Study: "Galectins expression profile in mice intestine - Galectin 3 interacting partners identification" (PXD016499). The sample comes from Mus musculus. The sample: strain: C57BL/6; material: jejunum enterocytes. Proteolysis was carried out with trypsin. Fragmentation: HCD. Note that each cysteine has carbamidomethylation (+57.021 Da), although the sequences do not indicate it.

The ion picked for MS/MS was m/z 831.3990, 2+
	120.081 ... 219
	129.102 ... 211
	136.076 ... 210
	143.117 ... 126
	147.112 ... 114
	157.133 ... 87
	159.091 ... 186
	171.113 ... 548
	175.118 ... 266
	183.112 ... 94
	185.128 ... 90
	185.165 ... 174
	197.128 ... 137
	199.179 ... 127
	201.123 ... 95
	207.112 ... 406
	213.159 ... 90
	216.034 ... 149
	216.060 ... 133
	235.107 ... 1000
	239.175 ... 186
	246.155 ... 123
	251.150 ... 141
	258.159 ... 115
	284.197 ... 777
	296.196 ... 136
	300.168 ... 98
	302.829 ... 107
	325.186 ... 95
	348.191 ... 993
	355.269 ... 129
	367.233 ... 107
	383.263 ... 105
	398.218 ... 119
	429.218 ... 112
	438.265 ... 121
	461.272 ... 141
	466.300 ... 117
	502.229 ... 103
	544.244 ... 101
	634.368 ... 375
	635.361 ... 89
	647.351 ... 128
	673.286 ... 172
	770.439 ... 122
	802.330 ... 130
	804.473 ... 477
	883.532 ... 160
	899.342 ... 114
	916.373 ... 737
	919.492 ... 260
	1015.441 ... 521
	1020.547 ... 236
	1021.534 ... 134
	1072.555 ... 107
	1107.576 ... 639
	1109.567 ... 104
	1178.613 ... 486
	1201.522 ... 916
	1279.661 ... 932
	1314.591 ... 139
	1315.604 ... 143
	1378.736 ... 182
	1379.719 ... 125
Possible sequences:
- SFLIWVNEEDH[Oxidation]TR - 75%
Marked peaks:
	120.081 ... 219 <Imm-F>
	129.102 ... 211 <unknown>
	136.076 ... 210 <unknown>
	143.117 ... 126 <unknown>
	147.112 ... 114 <unknown>
	157.133 ... 87 <unknown>
	159.091 ... 186 <Imm-W>
	171.113 ... 548 <unknown>
	175.118 ... 266 <y1>
	183.112 ... 94 <unknown>
	185.128 ... 90 <unknown>
	185.165 ... 174 <unknown>
	197.128 ... 137 <unknown>
	199.179 ... 127 <unknown>
	201.123 ... 95 <unknown>
	207.112 ... 406 <a2>
	213.159 ... 90 <unknown>
	216.034 ... 149 <unknown>
	216.060 ... 133 <unknown>
	235.107 ... 1000 <b2>
	239.175 ... 186 <unknown>
	246.155 ... 123 <unknown>
	251.150 ... 141 <unknown>
	258.159 ... 115 <y2-H2O>
	284.197 ... 777 <unknown>
	296.196 ... 136 <unknown>
	300.168 ... 98 <internal IW>
	302.829 ... 107 <unknown>
	325.186 ... 95 <unknown>
	348.191 ... 993 <b3>
	355.269 ... 129 <unknown>
	367.233 ... 107 <unknown>
	383.263 ... 105 <unknown>
	398.218 ... 119 <unknown>
	429.218 ... 112 <y3>
	438.265 ... 121 <unknown>
	461.272 ... 141 <b4>
	466.300 ... 117 <unknown>
	502.229 ... 103 <unknown>
	544.244 ... 101 <y4>
	634.368 ... 375 <unknown>
	635.361 ... 89 <unknown>
	647.351 ... 128 <b5>
	673.286 ... 172 <y5>
	770.439 ... 122 <unknown>
	802.330 ... 130 <y6>
	804.473 ... 477 <unknown>
	883.532 ... 160 <unknown>
	899.342 ... 114 <y7-NH3>
	916.373 ... 737 <y7>
	919.492 ... 260 <unknown>
	1015.441 ... 521 <y8>
	1020.547 ... 236 <unknown>
	1021.534 ... 134 <unknown>
	1072.555 ... 107 <unknown>
	1107.576 ... 639 <unknown>
	1109.567 ... 104 <unknown>
	1178.613 ... 486 <unknown>
	1201.522 ... 916 <y9>
	1279.661 ... 932 <unknown>
	1314.591 ... 139 <y10>
	1315.604 ... 143 <y10 iso1>
	1378.736 ... 182 <unknown>
	1379.719 ... 125 <unknown>